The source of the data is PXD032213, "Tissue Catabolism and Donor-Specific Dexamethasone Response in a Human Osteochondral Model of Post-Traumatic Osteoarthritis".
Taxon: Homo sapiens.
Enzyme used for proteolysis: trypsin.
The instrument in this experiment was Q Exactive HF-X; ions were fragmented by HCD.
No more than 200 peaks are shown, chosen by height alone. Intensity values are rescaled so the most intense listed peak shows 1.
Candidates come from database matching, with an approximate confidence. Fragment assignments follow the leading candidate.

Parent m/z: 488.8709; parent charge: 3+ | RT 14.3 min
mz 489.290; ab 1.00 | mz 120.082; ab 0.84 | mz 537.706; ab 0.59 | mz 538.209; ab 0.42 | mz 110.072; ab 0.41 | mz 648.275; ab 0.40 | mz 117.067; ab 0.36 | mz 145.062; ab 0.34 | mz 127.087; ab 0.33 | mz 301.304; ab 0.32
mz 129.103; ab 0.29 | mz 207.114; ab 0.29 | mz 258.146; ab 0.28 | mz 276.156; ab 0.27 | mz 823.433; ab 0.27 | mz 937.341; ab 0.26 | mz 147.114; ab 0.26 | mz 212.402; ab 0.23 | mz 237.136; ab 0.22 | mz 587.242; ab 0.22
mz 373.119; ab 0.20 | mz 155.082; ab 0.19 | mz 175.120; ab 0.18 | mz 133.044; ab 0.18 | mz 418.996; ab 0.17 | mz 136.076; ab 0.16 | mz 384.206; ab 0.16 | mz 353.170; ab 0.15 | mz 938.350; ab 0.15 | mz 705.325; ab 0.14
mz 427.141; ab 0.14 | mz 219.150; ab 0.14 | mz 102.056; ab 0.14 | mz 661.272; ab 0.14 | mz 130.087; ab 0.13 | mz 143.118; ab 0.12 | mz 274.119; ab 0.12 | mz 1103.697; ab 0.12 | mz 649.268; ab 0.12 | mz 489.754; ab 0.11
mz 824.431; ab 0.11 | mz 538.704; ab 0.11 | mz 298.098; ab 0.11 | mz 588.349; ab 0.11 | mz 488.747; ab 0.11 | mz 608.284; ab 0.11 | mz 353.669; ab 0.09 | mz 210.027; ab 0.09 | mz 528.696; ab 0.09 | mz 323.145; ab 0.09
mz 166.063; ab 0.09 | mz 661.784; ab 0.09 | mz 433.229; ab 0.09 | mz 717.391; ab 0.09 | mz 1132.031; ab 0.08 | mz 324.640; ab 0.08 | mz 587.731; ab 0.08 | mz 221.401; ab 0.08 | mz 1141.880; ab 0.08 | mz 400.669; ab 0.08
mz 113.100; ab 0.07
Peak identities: 147.114 is y1 +K, 276.156 is y2 +E, 648.275 is y5 +PC[+57.0215]D, 324.640 is y5++, 937.341 is y7 +C[+57.0215]E, 587.242 is y9++ +VH, 145.062 is b2 +GS, 537.706 is b9++, 129.103 is y1-H2O, 130.087 is y1-NH3, 258.146 is y2-H2O, 274.119 is b3-H2O, 528.696 is b9-H2O++, 117.067 is a2, 237.136 is VH internal, 298.098 is HC[+57.0215] internal, 373.119 is PC[+57.0215]D internal, 384.206 is FVH internal, 427.141 is HC[+57.0215]E internal, 102.056 is Imm-E, 110.072 is Imm-H, 120.082 is Imm-F, 133.044 is Imm-C(cam), 538.209 is b9++ isotope, 938.350 is y7 isotope
Peptide candidates:
1) GSFVHC[+57.0215]EPC[+57.0215]DEK | firm
Modified residues: carbamidomethylation on C6 and carbamidomethylation on C9 | Calculated monoisotopic mass: 1463.5810 Da | Mass error: +6.8 ppm | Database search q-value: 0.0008 | Organism: Homo sapiens | Order not shown by the fragments: G1-S2, V4-H5, C6-E7, P8-C9